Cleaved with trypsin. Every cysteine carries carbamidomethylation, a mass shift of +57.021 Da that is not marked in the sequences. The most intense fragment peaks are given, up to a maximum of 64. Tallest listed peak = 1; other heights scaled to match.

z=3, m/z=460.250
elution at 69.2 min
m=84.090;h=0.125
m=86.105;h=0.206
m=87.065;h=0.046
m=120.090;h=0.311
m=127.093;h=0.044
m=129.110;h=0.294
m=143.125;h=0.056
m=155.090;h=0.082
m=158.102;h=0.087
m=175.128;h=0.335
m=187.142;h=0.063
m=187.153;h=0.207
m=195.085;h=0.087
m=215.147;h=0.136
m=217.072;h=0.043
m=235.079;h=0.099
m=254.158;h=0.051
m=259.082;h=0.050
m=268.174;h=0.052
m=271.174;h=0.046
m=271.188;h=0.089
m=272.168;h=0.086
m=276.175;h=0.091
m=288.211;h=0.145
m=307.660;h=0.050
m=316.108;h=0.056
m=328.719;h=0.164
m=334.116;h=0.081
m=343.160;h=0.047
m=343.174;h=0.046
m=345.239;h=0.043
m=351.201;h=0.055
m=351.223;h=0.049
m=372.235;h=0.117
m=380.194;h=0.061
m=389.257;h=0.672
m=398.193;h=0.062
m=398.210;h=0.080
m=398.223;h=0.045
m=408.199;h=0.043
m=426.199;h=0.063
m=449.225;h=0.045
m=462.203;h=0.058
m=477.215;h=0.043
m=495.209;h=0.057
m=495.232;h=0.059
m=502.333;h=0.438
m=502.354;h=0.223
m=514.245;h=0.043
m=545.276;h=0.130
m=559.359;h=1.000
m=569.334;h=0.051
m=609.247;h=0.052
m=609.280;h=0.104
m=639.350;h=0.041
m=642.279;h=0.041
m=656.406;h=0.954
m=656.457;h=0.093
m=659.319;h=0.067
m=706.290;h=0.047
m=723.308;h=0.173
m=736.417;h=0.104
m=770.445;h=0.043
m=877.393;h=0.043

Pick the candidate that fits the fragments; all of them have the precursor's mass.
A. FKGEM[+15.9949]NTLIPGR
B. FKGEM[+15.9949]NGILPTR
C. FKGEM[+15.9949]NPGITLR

Best fit: C
b and y ions matched: 5 for A, 5 for B and 9 for C.

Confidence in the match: 99%
Marked peaks:
271.17: y_2-NH3
276.18: b_2
389.26: y_3
462.20: int(KGEM[+15.9949])
502.33: y_4
545.28: b_5-CH4SO
559.36: y_5
609.28: b_5
656.41: y_6
659.32: b_6-CH4SO
706.29: b_6-NH3
723.31: b_6
770.45: y_7
877.39: b_8